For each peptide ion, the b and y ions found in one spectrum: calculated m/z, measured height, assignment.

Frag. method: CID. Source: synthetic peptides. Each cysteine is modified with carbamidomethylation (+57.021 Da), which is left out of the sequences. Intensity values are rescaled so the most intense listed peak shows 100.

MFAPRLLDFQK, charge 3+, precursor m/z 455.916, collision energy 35
147.113;1 = y1,
269.137;1 = y4^2,
275.171;1 = y2,
279.116;15 = b2,
302.157;1 = b5^2,
350.153;6 = b3,
358.699;1 = b6^2,
382.221;1 = y6^2,
415.241;1 = b7^2,
422.240;6 = y3,
447.206;1 = b4,
472.755;2 = b8^2,
508.798;18 = y8^2,
537.267;2 = y4,
544.317;100 = y9^2,
546.289;1 = b9^2,
610.318;1 = b10^2,
617.851;100 = y10^2,
650.351;1 = y5,
716.391;1 = b6,
763.435;1 = y6,
829.475;1 = b7,
944.502;1 = b8,
1016.589;1 = y8,
1091.571;1 = b9

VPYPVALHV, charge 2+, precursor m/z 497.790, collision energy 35
197.128;10 = b2,
220.137;1 = y4^2,
255.145;5 = y2,
318.197;10 = y6^2,
360.192;15 = b3,
368.229;1 = y3,
399.729;45 = y7^2,
439.250;34 = b8^2,
439.266;34 = y4,
448.255;100 = y8^2,
457.245;2 = b4,
538.335;5 = y5,
556.313;1 = b5,
627.350;1 = b6,
635.388;65 = y6,
740.434;7 = b7,
798.451;24 = y7,
877.493;2 = b8,
895.504;5 = y8

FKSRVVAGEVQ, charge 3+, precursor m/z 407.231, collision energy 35
147.076;14 = y1,
182.105;1 = b3^2,
246.145;2 = y2,
260.156;1 = b4^2,
276.171;1 = b2,
309.690;1 = b5^2,
359.224;1 = b6^2,
363.203;1 = b3,
423.253;1 = b8^2,
429.246;1 = y8^2,
432.209;1 = y4,
472.762;6 = y9^2,
487.775;19 = b9^2,
503.246;1 = y5,
519.304;1 = b4,
536.809;8 = y10^2,
537.309;100 = b10^2,
602.314;4 = y6,
618.372;5 = b5,
701.383;1 = y7,
717.441;1 = b6,
788.478;1 = b7,
845.499;1 = b8,
944.516;1 = y9,
974.542;1 = b9

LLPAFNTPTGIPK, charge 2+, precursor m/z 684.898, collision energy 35
227.175;1 = b2,
244.166;3 = y2,
324.228;1 = b3,
357.213;1 = y7^2,
357.250;1 = y3,
395.265;1 = b4,
414.235;1 = y8^2,
414.271;1 = y4,
515.319;1 = y5,
523.287;1 = y10^2,
542.334;1 = b5,
571.814;100 = y11^2,
612.372;2 = y6,
628.356;1 = y12^2,
656.377;2 = b6,
713.419;2 = y7,
757.424;1 = b7,
827.462;2 = y8,
854.477;1 = b8,
955.525;1 = b9,
974.531;2 = y9,
1012.546;1 = b10,
1045.568;1 = y10,
1125.630;6 = b11,
1142.620;5 = y11,
1222.683;1 = b12

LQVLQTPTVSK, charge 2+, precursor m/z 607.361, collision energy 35
234.145;8 = y2,
242.150;46 = b2,
333.213;2 = y3,
341.218;35 = b3,
380.714;1 = y7^2,
434.261;2 = y4,
437.256;2 = y8^2,
454.302;16 = b4,
486.790;2 = y9^2,
531.314;20 = y5,
550.819;6 = y10^2,
582.361;15 = b5,
632.361;35 = y6,
683.409;9 = b6,
760.420;39 = y7,
780.461;1 = b7,
873.504;58 = y8,
881.509;2 = b8,
972.572;100 = y9,
980.578;13 = b9,
1067.609;4 = b10,
1100.631;1 = y10

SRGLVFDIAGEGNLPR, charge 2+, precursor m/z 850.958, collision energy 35
244.140;2 = b2,
272.172;3 = y2,
301.162;1 = b3,
385.256;3 = y3,
407.214;1 = y8^2,
414.246;3 = b4,
480.269;1 = b9^2,
499.299;2 = y4,
513.314;4 = b5,
521.270;1 = y10^2,
556.320;38 = y5,
573.301;1 = b11^2,
594.804;1 = y11^2,
601.812;1 = b12^2,
644.338;2 = y12^2,
660.383;7 = b6,
685.363;4 = y6,
715.375;3 = b14^2,
729.391;1 = y14^2,
742.384;13 = y7,
775.410;100 = b7,
807.442;8 = y15^2,
813.421;13 = y8,
888.494;3 = b8,
926.505;94 = y9,
959.531;5 = b9,
1016.552;3 = b10,
1041.532;9 = y10,
1145.595;18 = b11,
1188.601;9 = y11,
1202.616;2 = b12,
1287.669;4 = y12,
1316.659;3 = b13,
1400.753;1 = y13,
1429.743;4 = b14,
1457.775;3 = y14,
1526.796;1 = b15

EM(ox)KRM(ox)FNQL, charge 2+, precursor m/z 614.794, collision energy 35
260.160;17 = y2,
277.085;8 = b2,
281.144;1 = b4^2,
374.203;11 = y3,
405.180;4 = b3,
412.708;3 = y6^2,
476.755;69 = y7^2,
485.218;30 = b7^2,
521.272;9 = y4,
549.247;100 = b8^2,
561.281;22 = b4,
668.307;7 = y5,
708.317;9 = b5,
824.408;37 = y6,
855.385;20 = b6,
952.503;35 = y7,
969.428;32 = b7,
1097.487;1 = b8,
1099.539;1 = y8

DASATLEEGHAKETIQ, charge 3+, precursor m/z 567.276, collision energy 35
187.071;10 = b2,
260.160;1 = y2,
274.103;5 = b3,
345.140;2 = b4,
345.195;2 = y6^2,
361.208;1 = y3,
413.725;1 = y7^2,
442.235;5 = y8^2,
446.188;3 = b5,
490.251;1 = y4,
506.223;2 = b10^2,
506.757;8 = y9^2,
559.272;4 = b6,
571.278;1 = y10^2,
605.789;1 = b12^2,
618.346;2 = y5,
627.820;15 = y11^2,
670.310;3 = b13^2,
678.344;39 = y12^2,
688.315;2 = b7,
689.383;2 = y6,
713.862;33 = y13^2,
720.834;2 = b14^2,
757.378;100 = y14^2,
777.376;21 = b15^2,
792.897;1 = y15^2,
817.357;1 = b8,
826.442;1 = y7,
874.379;1 = b9,
883.463;1 = y8,
1011.438;1 = b10,
1012.506;1 = y9,
1082.475;1 = b11,
1210.570;1 = b12,
1254.632;1 = y11

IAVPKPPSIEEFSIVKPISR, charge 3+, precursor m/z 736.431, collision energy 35
255.176;1 = b5^2,
262.151;1 = y2,
284.197;5 = b3,
350.229;1 = y6^2,
352.229;1 = b7^2,
375.235;1 = y3,
381.250;1 = b4,
406.771;1 = y7^2,
450.287;3 = y8^2,
452.287;1 = b9^2,
472.288;11 = y4,
509.345;2 = b5,
523.821;3 = y9^2,
581.329;2 = b11^2,
588.343;3 = y10^2,
600.383;8 = y5,
606.397;5 = b6,
654.864;4 = b12^2,
698.380;4 = b13^2,
699.451;17 = y6,
703.450;2 = b7,
709.406;9 = y12^2,
752.922;2 = y13^2,
790.482;1 = b8,
801.448;5 = y14^2,
804.456;1 = b15^2,
812.535;3 = y7,
849.975;100 = y15^2,
899.567;5 = y8,
903.566;2 = b9,
914.022;10 = y16^2,
917.030;1 = b17^2,
962.549;65 = y17^2,
973.572;2 = b18^2,
1012.083;3 = y18^2,
1017.088;1 = b19^2,
1032.609;4 = b10,
1046.636;2 = y9,
1047.602;3 = y19^2,
1161.651;3 = b11,
1175.678;1 = y10,
1304.721;1 = y11,
1308.720;1 = b12,
1395.752;1 = b13,
1417.805;1 = y12,
1504.837;1 = y13,
1601.890;1 = y14,
1607.904;1 = b15,
1698.943;1 = y15

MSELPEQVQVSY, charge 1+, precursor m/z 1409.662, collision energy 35
461.206;1 = b4,
496.240;1 = y4,
558.259;1 = b5,
595.309;1 = y5,
687.302;1 = b6,
723.367;3 = y6,
815.360;7 = b7,
852.410;1 = y7,
914.429;32 = b8,
949.463;52 = y8,
1042.487;21 = b9,
1062.547;13 = y9,
1141.556;100 = b10,
1191.589;3 = y10,
1228.588;33 = b11,
1278.621;1 = y11

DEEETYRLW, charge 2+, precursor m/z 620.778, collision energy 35
205.097;11 = y1,
245.077;7 = b2,
318.181;17 = y2,
319.176;6 = y4^2,
374.119;6 = b3,
434.222;1 = y6^2,
462.191;18 = b7^2,
474.282;13 = y3,
498.743;10 = y7^2,
503.162;20 = b4,
518.733;100 = b8^2,
563.264;3 = y8^2,
604.210;17 = b5,
637.346;15 = y4,
738.393;15 = y5,
767.273;4 = b6,
867.436;10 = y6,
923.374;23 = b7,
996.479;7 = y7,
1036.458;25 = b8,
1125.521;1 = y8

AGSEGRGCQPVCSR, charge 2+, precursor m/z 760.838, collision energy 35
216.098;1 = b3,
262.151;7 = y2,
308.146;1 = b7^2,
388.161;3 = b8^2,
422.182;17 = y3,
452.191;7 = b9^2,
521.250;3 = y4,
558.263;25 = b6,
560.261;1 = y9^2,
588.772;89 = y10^2,
615.284;9 = b7,
618.303;100 = y5,
630.266;1 = b12^2,
696.809;17 = y12^2,
725.320;10 = y13^2,
746.361;32 = y6,
775.315;14 = b8,
903.374;58 = b9,
906.392;16 = y7,
963.414;64 = y8,
1099.495;40 = b11,
1176.536;4 = y10,
1259.526;8 = b12,
1346.558;11 = b13,
1392.611;2 = y12

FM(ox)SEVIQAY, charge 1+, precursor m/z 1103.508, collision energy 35
381.177;1 = y3,
382.143;2 = b3,
494.261;4 = y4,
511.186;5 = b4,
593.329;3 = y5,
610.254;18 = b5,
722.372;2 = y6,
723.338;32 = b6,
809.404;10 = y7,
851.397;39 = b7,
922.434;100 = b8,
956.439;1 = y8